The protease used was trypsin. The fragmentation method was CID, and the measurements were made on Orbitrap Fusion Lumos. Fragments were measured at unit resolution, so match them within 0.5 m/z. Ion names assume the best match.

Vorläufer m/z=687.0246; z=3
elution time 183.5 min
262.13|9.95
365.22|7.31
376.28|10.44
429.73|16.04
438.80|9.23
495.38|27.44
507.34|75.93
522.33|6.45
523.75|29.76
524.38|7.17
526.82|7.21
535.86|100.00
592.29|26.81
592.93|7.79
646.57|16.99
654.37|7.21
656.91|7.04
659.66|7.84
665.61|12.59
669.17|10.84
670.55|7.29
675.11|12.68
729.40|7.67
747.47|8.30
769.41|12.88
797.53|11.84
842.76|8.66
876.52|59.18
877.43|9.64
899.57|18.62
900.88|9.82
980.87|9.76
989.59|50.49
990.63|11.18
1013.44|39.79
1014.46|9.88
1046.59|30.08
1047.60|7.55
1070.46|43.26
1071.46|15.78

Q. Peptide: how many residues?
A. The peptide is 16 residues long.

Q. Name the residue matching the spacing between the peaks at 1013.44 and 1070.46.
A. Here the gap is 57.02, a match for glycine (G) with its residue mass of 57.02.

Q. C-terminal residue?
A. R, that is, arginine.

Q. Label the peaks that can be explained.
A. [(262.13, "y2 +SR"), (522.33, "y4 +FI"), (769.41, "y6 +SC(cam)"), (1013.44, "y8 +PM(ox)"), (507.34, "y8++"), (1070.46, "y9 +G"), (535.86, "y9++"), (592.29, "y10++ +I"), (656.91, "y11++ +E"), (747.47, "b5"), (876.52, "b6 +E"), (438.80, "b6++"), (989.59, "b7 +I"), (495.38, "b7++"), (1046.59, "b8 +G"), (523.75, "b8++"), (842.76, "b13++"), (899.57, "b14++ +I"), (526.82, "y9-H2O++"), (729.40, "b5-H2O"), (877.43, "b6 isotope"), (990.63, "b7 isotope"), (1014.46, "y8 isotope"), (1047.60, "b8 isotope"), (1071.46, "y9 isotope")]

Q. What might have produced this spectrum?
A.
1. (tmt)-VGLFTEIGPM(ox)SC(cam)FISR [0.99]

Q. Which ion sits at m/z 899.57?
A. The annotation at m/z 899.57 is b14++, which stands for the first 14 residues (VGLFTEIGPMSCFI), charge 2+.

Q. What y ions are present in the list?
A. y2, y4, y6, y8, y9, y10 and y11.

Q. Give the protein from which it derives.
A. DNA-directed RNA polymerase II subunit RPB7 (POLR2G, P62487), residues 95 to 110.

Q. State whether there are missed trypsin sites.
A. Zero.